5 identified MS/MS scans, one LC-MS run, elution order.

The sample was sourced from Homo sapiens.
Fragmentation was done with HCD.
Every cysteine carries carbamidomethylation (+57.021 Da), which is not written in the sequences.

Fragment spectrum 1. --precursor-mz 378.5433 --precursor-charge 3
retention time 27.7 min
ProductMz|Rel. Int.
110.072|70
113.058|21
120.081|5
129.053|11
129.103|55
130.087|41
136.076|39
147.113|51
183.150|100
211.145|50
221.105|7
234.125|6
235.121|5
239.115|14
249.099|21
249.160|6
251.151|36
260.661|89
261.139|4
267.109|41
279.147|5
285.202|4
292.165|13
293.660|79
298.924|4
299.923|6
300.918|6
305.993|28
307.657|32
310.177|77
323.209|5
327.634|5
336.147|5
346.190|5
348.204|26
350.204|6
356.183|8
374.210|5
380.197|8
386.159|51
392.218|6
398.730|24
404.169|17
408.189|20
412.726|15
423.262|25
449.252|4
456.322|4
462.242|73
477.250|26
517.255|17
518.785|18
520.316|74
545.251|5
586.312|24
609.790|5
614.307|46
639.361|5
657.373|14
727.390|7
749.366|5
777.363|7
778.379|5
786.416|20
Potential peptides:
1) PLHEHPLYK, almost certain
Peak labels:
- 110.072: imm(H)
- 129.103: y1-H2O
- 130.087: y1-NH3
- 136.076: imm(Y)
- 147.113: y1
- 183.150: a2
- 211.145: b2
- 235.121: internal HP
- 239.115: internal HE-CO
- 249.099: internal HE-H2O
- 251.151: internal LH
- 260.661: y4++
- 267.109: internal HE
- 292.165: y2-H2O
- 307.657: b5++
- 310.177: y2
- 346.190: y8+++
- 348.204: b3
- 356.183: b6++
- 374.210: internal PLY
- 380.197: internal LHE
- 386.159: internal HEH-H2O
- 404.169: internal HEH
- 412.726: b7++
- 423.262: y3
- 449.252: a4
- 462.242: y7++
- 477.250: b4
- 517.255: internal LHEH
- 518.785: y8++
- 520.316: y4
- 586.312: a5
- 614.307: b5
- 657.373: y5
- 786.416: y6

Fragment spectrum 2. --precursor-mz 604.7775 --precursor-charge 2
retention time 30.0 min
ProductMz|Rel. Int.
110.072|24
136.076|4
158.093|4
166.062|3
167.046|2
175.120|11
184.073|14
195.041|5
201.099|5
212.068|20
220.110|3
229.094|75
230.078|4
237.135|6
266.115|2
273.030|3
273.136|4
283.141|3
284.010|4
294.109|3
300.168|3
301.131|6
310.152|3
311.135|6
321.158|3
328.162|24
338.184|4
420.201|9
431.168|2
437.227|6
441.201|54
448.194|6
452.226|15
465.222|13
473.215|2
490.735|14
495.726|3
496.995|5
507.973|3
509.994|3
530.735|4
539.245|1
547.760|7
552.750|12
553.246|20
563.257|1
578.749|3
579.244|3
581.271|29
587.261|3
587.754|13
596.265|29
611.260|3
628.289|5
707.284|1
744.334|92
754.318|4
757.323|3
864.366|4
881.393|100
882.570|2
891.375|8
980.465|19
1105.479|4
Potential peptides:
1) NNVHYENYR, almost certain
Peak labels:
- 110.072: imm(H)
- 136.076: imm(Y)
- 158.093: y1-NH3
- 175.120: y1
- 201.099: a2
- 212.068: b2-NH3
- 229.094: b2
- 237.135: internal VH
- 273.136: internal HY-CO
- 300.168: a3
- 301.131: internal HY
- 310.152: b3-H2O
- 311.135: b3-NH3
- 321.158: y2-NH3
- 328.162: b3
- 338.184: y2
- 437.227: a4
- 441.201: y6++
- 448.194: b4-NH3
- 452.226: y3
- 465.222: b4
- 490.735: y7++
- 539.245: y8-NH3++
- 547.760: y8++
- 563.257: y4-H2O
- 581.271: y4
- 596.265: precursor-NH3++
- 611.260: b5-NH3
- 628.289: b5
- 744.334: y5
- 757.323: b6
- 864.366: y6-NH3
- 881.393: y6
- 980.465: y7

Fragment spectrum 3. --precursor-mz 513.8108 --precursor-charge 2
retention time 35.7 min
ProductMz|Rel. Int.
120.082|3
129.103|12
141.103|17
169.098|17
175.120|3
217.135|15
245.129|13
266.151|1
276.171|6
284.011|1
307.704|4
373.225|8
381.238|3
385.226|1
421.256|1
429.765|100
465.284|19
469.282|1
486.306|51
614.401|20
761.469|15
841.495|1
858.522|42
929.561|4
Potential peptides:
1) PAPFKPITR, almost certain
Peak labels:
- 120.082: imm(F)
- 141.103: a2
- 169.098: b2
- 175.120: y1
- 217.135: internal PF-CO
- 245.129: internal PF
- 266.151: b3
- 276.171: y2
- 307.704: y5++
- 373.225: internal PFK
- 381.238: y6++
- 421.256: y7-NH3++
- 429.765: y7++
- 465.284: y8++
- 469.282: y4-NH3
- 486.306: y4
- 614.401: y5
- 761.469: y6
- 841.495: y7-NH3
- 858.522: y7
- 929.561: y8

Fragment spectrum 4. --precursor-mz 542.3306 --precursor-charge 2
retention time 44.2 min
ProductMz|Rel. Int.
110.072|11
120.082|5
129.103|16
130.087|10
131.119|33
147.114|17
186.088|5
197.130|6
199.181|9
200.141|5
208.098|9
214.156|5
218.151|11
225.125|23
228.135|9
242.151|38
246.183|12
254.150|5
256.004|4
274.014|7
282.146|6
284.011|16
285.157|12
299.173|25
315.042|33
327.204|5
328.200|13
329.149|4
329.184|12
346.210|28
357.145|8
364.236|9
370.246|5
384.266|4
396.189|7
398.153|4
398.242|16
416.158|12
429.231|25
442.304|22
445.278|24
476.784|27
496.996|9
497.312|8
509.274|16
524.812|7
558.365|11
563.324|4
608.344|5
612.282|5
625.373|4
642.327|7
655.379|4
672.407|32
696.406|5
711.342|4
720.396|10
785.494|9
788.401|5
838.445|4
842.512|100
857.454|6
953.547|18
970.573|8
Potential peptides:
1) IQGINLVQAK, almost certain
Peak labels:
- 129.103: y1-H2O
- 130.087: y1-NH3
- 147.114: y1
- 186.088: internal QG
- 200.141: y2-H2O
- 214.156: a2
- 218.151: y2
- 225.125: b2-NH3
- 228.135: internal IN
- 242.151: b2
- 282.146: b3-NH3
- 285.157: internal GIN
- 299.173: b3
- 327.204: internal NLV
- 328.200: y3-H2O
- 329.184: y3-NH3
- 346.210: y3
- 398.242: internal GINL
- 445.278: y4
- 509.274: b5-NH3
- 558.365: y5
- 655.379: y6-NH3
- 672.407: y6
- 785.494: y7
- 842.512: y8
- 953.547: y9-NH3
- 970.573: y9

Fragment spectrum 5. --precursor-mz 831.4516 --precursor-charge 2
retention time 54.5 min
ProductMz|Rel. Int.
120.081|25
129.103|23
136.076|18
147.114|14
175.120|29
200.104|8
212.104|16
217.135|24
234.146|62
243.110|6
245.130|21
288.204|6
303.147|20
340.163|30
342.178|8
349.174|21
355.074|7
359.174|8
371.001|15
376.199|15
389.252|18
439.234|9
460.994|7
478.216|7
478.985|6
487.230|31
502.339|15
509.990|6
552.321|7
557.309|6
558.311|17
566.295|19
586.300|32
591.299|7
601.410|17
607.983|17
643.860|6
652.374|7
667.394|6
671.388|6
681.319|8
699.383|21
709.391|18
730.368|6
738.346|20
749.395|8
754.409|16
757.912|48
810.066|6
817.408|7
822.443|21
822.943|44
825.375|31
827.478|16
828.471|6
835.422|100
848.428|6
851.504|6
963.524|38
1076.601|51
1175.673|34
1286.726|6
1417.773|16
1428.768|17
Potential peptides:
1) FPNQVLKPFLEDSK, almost certain
Peak labels:
- 120.081: imm(F)
- 129.103: y1-H2O
- 147.114: y1
- 212.104: internal PN
- 217.135: a2
- 234.146: y2
- 243.110: internal NQ
- 245.130: b2
- 340.163: internal PNQ
- 342.178: internal NQV
- 349.174: y3
- 359.174: b3
- 439.234: internal PNQV
- 478.216: y4
- 487.230: b4
- 586.300: b5
- 591.299: y5
- 643.860: y11-NH3++
- 652.374: y11++
- 671.388: a6
- 699.383: b6
- 709.391: y12++
- 749.395: b13-H2O++
- 757.912: y13++
- 817.408: y7-H2O
- 822.443: precursor-H2O++
- 822.943: precursor-NH3++
- 827.478: b7
- 835.422: y7
- 963.524: y8
- 1076.601: y9
- 1175.673: y10
- 1417.773: y12
- 1428.768: b12